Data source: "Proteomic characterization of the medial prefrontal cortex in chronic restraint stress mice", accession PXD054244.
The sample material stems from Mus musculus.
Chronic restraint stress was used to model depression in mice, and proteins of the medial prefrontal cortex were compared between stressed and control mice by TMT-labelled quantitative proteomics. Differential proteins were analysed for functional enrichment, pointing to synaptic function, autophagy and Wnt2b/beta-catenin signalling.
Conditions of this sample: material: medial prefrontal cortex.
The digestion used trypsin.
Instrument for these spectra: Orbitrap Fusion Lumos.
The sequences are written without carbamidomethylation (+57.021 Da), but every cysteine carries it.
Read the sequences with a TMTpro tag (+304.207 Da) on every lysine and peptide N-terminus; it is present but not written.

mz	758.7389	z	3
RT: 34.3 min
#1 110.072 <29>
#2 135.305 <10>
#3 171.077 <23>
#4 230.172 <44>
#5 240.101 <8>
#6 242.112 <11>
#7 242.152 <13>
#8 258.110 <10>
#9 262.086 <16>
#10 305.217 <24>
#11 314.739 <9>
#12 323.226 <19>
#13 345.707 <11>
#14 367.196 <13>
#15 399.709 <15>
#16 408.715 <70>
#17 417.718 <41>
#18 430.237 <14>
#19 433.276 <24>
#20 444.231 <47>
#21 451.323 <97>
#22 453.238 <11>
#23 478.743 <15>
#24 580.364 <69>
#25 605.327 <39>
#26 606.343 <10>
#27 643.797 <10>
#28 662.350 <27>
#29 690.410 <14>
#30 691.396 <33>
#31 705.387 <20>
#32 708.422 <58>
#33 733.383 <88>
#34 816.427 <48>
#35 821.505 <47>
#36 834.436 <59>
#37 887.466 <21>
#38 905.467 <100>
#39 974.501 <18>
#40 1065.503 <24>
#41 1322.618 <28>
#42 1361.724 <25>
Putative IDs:
- QGDGATACTSSILQEK - 99%
Calculated mass: 2273.1819 Da; Matched intensity: 67%; Bond coverage: 11 of 15; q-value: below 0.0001; From protein: Membrane-associated phosphatidylinositol transfer protein 3 (Pitpnm3, Q3UHE1)
Fragment annotation: 451.323 y_1; 580.364 y_2; 708.422 y_3; 821.505 y_4; 433.276 b_1; 605.327 b_3; 662.350 b_4; 733.383 b_5; 834.436 b_6; 905.467 b_7; 1065.503 b_8; 690.410 y_3-H2O; 691.396 y_3-NH3; 345.707 y_3-H2O++; 816.427 b_6-H2O; 887.466 b_7-H2O; 1322.618 b_11-H2O; 705.387 a_5; 240.101 internal QE-H2O; 242.152 internal LQ; 258.110 internal QE; 262.086 internal CT; 305.217 whole tag